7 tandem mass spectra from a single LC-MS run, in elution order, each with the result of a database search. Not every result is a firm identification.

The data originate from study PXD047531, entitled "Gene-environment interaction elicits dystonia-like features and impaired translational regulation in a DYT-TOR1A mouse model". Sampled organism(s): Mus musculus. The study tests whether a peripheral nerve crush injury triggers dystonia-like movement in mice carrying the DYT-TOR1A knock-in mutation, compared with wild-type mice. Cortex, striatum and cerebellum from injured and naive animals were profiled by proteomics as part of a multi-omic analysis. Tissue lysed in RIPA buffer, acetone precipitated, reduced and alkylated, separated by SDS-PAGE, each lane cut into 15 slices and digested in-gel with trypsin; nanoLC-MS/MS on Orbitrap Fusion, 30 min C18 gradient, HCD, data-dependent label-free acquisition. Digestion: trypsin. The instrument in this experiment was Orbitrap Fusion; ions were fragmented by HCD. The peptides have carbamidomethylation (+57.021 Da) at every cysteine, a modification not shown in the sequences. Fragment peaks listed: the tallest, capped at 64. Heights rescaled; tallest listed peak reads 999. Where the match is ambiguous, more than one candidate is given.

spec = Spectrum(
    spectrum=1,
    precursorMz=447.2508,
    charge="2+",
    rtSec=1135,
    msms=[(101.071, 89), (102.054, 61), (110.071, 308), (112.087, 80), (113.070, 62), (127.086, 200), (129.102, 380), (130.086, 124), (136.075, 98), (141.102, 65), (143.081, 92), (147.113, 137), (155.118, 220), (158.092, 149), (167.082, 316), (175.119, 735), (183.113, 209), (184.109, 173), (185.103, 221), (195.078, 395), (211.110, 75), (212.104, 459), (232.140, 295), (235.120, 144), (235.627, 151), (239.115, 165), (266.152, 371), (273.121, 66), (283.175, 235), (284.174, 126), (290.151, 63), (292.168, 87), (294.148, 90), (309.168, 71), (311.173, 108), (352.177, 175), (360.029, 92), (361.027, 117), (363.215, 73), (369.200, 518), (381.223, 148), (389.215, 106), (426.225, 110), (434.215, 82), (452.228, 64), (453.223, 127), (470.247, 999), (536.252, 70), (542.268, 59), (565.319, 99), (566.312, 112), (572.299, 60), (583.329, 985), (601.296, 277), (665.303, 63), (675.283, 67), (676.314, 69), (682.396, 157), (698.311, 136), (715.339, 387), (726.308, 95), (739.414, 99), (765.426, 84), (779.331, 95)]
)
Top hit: [Delta:H(2)C(2)]-QGVLTHGR
Estimated confidence: good, 90%
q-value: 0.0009
Fragment annotation: 175.119 -> y1, 232.140 -> y2, 369.200 -> y3, 470.247 -> y4, 235.627 -> y4++, 583.329 -> y5, 292.168 -> y5++, 682.396 -> y6, 739.414 -> y7, 212.104 -> b2, 311.173 -> b3, 158.092 -> y1-NH3, 352.177 -> y3-NH3, 452.228 -> y4-H2O, 453.223 -> y4-NH3, 565.319 -> y5-H2O, 566.312 -> y5-NH3, 195.078 -> b2-NH3, 294.148 -> b3-NH3, 127.086 -> a1, 184.109 -> a2, 283.175 -> a3, 239.115 -> TH internal, 101.071 -> imm Q, 110.071 -> imm H, 112.087 -> imm R-NH3

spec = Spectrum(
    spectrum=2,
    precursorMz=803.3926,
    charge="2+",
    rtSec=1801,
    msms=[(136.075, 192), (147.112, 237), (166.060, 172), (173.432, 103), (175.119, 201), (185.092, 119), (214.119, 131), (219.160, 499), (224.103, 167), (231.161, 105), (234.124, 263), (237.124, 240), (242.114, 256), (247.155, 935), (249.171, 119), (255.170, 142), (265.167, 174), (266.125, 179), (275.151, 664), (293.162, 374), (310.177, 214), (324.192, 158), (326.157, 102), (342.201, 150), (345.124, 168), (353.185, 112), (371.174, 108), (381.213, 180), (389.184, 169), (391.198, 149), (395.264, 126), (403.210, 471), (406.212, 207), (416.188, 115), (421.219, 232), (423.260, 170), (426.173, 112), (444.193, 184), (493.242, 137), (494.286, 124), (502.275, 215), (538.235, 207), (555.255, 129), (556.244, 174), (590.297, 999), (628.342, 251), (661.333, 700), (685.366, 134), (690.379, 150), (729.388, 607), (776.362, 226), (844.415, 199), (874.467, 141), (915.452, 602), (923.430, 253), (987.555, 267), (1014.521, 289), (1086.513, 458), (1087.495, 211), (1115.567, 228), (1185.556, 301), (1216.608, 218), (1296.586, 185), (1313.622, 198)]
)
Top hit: [Acetyl]-LHQVYFDAPSCVK
Estimated confidence: fair, 65%
Fragment annotation: 147.112 -> y1, 406.212 -> y3, 493.242 -> y4, 590.297 -> y5, 661.333 -> y6, 776.362 -> y7, 923.430 -> y8, 1185.556 -> y10, 1313.622 -> y11, 293.162 -> b2, 421.219 -> b3, 389.184 -> y3-NH3, 1296.586 -> y11-NH3, 275.151 -> b2-H2O, 403.210 -> b3-H2O, 502.275 -> b4-H2O, 265.167 -> a2, 345.124 -> PSC internal, 391.198 -> QVY internal, 444.193 -> PSCV internal, 136.075 -> imm Y

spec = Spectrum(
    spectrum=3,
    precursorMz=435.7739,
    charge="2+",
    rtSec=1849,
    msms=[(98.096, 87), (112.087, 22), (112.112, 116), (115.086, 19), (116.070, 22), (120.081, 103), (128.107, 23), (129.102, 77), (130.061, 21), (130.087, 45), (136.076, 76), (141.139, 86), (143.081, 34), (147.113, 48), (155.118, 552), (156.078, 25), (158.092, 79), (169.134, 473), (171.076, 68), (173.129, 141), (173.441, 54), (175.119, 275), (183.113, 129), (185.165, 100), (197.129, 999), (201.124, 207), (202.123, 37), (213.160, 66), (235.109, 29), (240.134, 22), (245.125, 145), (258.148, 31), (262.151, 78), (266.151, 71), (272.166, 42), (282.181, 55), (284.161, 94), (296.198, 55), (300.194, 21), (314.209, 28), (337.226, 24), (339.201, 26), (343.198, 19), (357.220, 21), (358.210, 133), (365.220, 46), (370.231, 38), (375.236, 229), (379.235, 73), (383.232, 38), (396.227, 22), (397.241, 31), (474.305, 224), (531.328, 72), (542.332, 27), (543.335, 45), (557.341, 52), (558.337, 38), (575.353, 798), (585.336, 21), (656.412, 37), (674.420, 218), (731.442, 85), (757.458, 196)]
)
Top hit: [Delta:H(2)C(2)]-IGVTVLSR
Estimated confidence: good, 90%
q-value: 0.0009
Fragment annotation: 175.119 -> y1, 262.151 -> y2, 375.236 -> y3, 474.305 -> y4, 575.353 -> y5, 674.420 -> y6, 731.442 -> y7, 197.129 -> b2, 296.198 -> b3, 397.241 -> b4, 158.092 -> y1-NH3, 245.125 -> y2-NH3, 358.210 -> y3-NH3, 557.341 -> y5-H2O, 656.412 -> y6-H2O, 379.235 -> b4-H2O, 112.112 -> a1, 169.134 -> a2, 173.129 -> VT-CO internal, 183.113 -> VT-H2O internal, 185.165 -> VL-CO internal, 201.124 -> VT internal, 213.160 -> VL internal, 240.134 -> GVT-H2O internal, 258.148 -> GVT internal, 282.181 -> VTV-H2O internal, 300.194 -> VTV internal, 314.209 -> TVL internal, 112.087 -> imm R-NH3

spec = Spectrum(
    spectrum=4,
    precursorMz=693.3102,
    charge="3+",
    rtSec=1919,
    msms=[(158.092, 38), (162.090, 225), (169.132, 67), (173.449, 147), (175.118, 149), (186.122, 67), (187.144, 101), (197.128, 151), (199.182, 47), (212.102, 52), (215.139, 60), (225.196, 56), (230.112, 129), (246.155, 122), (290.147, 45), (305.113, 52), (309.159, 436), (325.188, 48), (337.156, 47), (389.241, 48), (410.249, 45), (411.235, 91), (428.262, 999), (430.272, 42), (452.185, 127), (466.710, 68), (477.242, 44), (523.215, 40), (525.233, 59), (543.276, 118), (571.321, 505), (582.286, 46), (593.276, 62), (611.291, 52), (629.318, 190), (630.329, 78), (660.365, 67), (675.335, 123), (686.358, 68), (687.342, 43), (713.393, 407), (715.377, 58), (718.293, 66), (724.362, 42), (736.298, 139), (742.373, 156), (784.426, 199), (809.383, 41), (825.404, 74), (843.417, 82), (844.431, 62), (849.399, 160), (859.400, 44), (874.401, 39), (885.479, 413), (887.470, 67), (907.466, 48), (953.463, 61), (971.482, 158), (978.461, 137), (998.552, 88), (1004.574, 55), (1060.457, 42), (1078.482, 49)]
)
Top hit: [Delta:H(2)C(2)]-FYDANYDGKEYDPVEAR
Estimated confidence: good, 85%
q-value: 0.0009
Fragment annotation: 175.118 -> y1, 246.155 -> y2, 571.321 -> y5, 686.358 -> y6, 849.399 -> y7, 978.461 -> y8, 582.286 -> y10++, 337.156 -> b2, 452.185 -> b3, 523.215 -> b4, 158.092 -> y1-NH3, 309.159 -> a2

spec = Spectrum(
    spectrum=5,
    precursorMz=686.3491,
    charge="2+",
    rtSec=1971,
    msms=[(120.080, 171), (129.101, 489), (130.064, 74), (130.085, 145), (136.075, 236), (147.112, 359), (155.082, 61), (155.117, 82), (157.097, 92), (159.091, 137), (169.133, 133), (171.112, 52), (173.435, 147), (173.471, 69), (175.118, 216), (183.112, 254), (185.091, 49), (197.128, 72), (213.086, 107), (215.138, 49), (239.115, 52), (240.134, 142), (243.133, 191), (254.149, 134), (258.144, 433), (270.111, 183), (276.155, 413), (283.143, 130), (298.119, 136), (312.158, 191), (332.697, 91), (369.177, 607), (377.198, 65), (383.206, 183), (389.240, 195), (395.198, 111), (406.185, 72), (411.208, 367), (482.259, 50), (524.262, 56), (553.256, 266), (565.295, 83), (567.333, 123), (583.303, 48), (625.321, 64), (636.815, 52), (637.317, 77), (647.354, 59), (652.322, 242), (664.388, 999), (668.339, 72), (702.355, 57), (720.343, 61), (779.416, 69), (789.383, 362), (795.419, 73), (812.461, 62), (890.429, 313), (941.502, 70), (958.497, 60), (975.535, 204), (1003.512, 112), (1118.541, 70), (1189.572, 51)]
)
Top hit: [Delta:H(2)C(2)]-VGADLTHVFCAR
Estimated confidence: fair, 75%
Fragment annotation: 175.118 -> y1, 406.185 -> y3, 553.256 -> y4, 652.322 -> y5, 789.383 -> y6, 395.198 -> y6++, 890.429 -> y7, 1003.512 -> y8, 1118.541 -> y9, 1189.572 -> y10, 183.112 -> b2, 254.149 -> b3, 369.177 -> b4, 482.259 -> b5, 583.303 -> b6, 565.295 -> b6-H2O, 702.355 -> b7-H2O, 155.117 -> a2, 120.080 -> imm F

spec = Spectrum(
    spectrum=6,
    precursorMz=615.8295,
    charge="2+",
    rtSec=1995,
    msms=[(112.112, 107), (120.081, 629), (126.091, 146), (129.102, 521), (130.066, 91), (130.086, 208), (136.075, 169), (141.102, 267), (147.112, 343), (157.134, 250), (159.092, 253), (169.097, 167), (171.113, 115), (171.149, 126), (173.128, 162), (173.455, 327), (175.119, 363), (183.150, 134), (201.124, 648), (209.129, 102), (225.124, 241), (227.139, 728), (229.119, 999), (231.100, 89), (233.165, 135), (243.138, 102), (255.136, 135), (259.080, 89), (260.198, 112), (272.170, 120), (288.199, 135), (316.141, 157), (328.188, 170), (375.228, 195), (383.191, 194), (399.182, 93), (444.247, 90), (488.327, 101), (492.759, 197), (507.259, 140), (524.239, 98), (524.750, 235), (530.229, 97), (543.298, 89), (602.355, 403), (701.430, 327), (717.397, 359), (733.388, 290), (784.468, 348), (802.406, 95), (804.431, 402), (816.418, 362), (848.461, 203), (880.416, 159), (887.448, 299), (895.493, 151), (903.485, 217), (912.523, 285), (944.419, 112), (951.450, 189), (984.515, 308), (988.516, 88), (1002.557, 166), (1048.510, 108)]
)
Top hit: [Delta:H(2)C(2)]-DLQM[Oxidation]VNISLR
Estimated confidence: fair, 80%
Fragment annotation: 175.119 -> y1, 288.199 -> y2, 375.228 -> y3, 488.327 -> y4, 602.355 -> y5, 701.430 -> y6, 848.461 -> y7, 255.136 -> b2, 383.191 -> b3, 530.229 -> b4, 784.468 -> y7-CH4SO, 912.523 -> y8-CH4SO, 227.139 -> a2

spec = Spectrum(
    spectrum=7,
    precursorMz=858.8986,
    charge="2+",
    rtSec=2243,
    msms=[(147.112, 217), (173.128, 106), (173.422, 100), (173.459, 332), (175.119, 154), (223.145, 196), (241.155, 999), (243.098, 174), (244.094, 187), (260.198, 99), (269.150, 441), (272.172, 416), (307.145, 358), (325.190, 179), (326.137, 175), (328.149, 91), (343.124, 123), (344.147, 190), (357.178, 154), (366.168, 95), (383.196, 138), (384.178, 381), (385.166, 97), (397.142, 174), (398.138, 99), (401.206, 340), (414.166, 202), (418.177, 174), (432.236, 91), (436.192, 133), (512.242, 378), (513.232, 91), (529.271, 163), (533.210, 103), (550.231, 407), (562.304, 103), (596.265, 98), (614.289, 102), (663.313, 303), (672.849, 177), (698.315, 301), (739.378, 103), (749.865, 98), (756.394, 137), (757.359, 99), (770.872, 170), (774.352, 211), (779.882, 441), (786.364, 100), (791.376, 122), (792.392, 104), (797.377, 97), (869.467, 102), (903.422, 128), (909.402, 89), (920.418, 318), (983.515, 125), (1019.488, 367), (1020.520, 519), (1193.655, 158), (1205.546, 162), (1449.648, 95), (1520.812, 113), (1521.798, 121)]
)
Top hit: [Delta:H(2)C(2)]-ELDQWVEQLNECK
Estimated confidence: good, 90%
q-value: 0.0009
Fragment annotation: 147.112 -> y1, 307.145 -> y2, 436.192 -> y3, 550.231 -> y4, 663.313 -> y5, 791.376 -> y6, 920.418 -> y7, 1019.488 -> y8, 1205.546 -> y9, 269.150 -> b2, 384.178 -> b3, 512.242 -> b4, 698.315 -> b5, 797.377 -> b6, 418.177 -> y3-H2O, 533.210 -> y4-NH3, 774.352 -> y6-NH3, 366.168 -> b3-H2O, 909.402 -> b7-NH3, 241.155 -> a2, 244.094 -> DQ internal, 357.178 -> LDQ internal